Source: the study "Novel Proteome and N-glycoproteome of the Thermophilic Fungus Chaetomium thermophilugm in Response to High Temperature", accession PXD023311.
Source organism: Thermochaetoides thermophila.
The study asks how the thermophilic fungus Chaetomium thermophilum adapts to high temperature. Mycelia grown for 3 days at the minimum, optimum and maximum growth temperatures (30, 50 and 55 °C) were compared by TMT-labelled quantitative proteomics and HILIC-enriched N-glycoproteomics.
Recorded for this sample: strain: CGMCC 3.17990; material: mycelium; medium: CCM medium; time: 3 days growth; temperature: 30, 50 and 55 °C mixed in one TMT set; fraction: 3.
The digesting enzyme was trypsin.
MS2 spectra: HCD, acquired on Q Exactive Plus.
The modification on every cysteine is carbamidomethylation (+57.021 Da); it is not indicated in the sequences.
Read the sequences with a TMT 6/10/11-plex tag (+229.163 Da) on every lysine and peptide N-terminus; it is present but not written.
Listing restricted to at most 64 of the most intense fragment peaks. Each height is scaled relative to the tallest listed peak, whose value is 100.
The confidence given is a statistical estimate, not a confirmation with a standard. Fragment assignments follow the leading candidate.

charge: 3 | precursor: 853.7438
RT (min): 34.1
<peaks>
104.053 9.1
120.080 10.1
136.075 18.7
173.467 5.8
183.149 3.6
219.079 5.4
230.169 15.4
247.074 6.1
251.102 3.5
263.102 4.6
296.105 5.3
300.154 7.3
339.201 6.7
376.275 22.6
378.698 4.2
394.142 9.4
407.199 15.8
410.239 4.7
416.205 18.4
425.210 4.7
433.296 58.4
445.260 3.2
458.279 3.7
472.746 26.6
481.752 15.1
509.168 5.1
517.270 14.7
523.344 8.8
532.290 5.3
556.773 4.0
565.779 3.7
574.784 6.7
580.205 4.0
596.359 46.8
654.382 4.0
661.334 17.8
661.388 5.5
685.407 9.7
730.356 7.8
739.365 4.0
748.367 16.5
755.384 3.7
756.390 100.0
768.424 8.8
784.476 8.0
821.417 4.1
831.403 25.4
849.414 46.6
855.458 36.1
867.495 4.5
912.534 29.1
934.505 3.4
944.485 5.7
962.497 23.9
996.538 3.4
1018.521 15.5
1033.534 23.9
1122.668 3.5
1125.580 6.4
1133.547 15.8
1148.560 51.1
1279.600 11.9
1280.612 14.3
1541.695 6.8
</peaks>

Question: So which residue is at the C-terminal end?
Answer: K (lysine).

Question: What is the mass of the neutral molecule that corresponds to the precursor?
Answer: Take the m/z, subtract 1.00728, multiply what remains by 3, and you get 2558.210 Da.

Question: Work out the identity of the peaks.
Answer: {"104.05": "Imm-M", "120.08": "Imm-F", "136.08": "Imm-Y", "219.08": "int(DM-CO)", "230.17": "intact tag", "247.07": "int(DM)", "263.10": "int(FD)", "300.15": "int(LAD)", "376.28": "y1", "378.70": "y4^2+", "394.14": "int(DMF)", "433.30": "y2", "445.26": "b3", "509.17": "int(DMFD)", "532.29": "b4", "596.36": "y3", "661.33": "b5", "730.36": "b6-H2O", "739.37": "y4-NH3", "748.37": "b6", "756.39": "y4", "821.42": "a7", "831.40": "b7-H2O", "849.41": "b7", "855.46": "y5", "934.51": "a8", "944.49": "b8-H2O", "962.50": "b8", "1018.52": "y6", "1033.53": "b9", "1133.55": "y7", "1148.56": "b10", "1279.60": "b11", "1280.61": "y8", "1541.70": "b13"}

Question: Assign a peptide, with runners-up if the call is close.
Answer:
1. AGSSESTLADMFDYVCYGK (secure, 99%)

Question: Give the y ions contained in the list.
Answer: y1, y2, y3, y4, y5, y6, y7 and y8.